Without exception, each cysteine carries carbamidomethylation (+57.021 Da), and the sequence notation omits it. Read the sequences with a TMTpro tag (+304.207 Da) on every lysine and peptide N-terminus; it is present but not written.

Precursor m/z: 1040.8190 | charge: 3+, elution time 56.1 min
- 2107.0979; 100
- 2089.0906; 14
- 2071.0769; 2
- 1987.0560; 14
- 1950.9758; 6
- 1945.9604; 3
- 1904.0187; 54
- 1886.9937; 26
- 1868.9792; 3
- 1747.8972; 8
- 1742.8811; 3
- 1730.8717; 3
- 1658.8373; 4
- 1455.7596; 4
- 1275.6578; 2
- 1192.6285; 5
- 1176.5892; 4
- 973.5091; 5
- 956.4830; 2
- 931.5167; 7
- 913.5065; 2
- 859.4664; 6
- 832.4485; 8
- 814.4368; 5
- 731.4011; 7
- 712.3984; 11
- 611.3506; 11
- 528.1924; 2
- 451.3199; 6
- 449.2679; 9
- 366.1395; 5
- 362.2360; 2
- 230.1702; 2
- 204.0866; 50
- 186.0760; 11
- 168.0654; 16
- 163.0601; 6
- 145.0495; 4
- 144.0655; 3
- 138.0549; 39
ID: GSPGQTVN(HexNAc2Hex5)FTCK
ID confidence: 0.90
Next best: n/a
Backbone bonds with an ion: 9 of 11 | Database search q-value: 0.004
Matched peaks:
ox HexNAc fragment 138.05
ox HexNAc fragment 144.07
ox HexNAc-2H2O 168.07
ox HexNAc-H2O 186.08
ox HexNAc 204.09
b1 362.24
ox HexHexNAc 366.14
b2 449.27
y1 451.32
ox Hex2HexNAc 528.19
y2 611.35
y3 712.40
b5 731.40
b6-18 814.44
b6 832.45
y4 859.47
b7-18 913.51
b7 931.52
y5-17 956.48
y5 973.51
b9 1192.63
b10-18 1275.66
y10 1455.76
Y0 1904.02
Y1 2107.10

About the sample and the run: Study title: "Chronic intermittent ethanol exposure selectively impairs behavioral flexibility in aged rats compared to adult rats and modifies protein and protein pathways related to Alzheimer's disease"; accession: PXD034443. Species: Rattus norvegicus. Experimental condition: material: hippocampus; time: young adult (8 weeks old at start); tmt mix: ethanol gavage and water gavage rats; fraction: 4. Protease: trypsin. Spectrometer: Q Exactive HF.